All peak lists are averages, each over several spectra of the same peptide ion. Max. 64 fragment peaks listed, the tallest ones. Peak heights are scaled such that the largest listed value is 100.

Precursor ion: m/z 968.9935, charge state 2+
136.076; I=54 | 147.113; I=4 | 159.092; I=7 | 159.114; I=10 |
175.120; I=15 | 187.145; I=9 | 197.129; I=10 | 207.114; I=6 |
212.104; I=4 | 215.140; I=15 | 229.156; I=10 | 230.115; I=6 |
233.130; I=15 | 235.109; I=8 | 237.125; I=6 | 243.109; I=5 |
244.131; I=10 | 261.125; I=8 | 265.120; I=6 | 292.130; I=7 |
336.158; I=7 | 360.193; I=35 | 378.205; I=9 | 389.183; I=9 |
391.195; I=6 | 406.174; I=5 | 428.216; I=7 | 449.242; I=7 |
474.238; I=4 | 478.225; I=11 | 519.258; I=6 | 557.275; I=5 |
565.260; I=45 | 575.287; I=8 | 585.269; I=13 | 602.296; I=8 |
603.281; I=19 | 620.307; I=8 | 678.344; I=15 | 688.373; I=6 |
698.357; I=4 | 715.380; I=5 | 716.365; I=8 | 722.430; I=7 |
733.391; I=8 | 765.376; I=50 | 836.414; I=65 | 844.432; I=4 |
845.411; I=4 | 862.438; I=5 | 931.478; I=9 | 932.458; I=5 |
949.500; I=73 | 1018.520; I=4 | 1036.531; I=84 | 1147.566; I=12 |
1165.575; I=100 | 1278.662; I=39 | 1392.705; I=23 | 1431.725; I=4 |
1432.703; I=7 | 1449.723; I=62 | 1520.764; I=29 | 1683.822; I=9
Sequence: LTYAGNLM(+15.99)SLAPVAQSER, high
Calculated mass: 1935.9724 Da | Explained intensity: 23% | Source protein: dTDP-glucose 4,6-dehydratase 2 (rffG, P27830) | Location: 35-52 | Species: Escherichia coli
Ions assigned:
imm(Y)	136.076
y1	175.120
a2	187.145
b2-H2O	197.129
b2	215.140
AGN internal	243.109
YAG internal	292.130
TYA internal	336.158
b3-H2O	360.193
b3	378.205
y3	391.195
YAGN internal	406.174
b4	449.242
y4	519.258
b6-H2O	602.296
b6-NH3	603.281
b6	620.307
b7-H2O	715.380
y13^2	716.365
b7	733.391
y13	1431.725

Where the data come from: The analysed material came from Escherichia coli. Method used for fragmentation: HCD.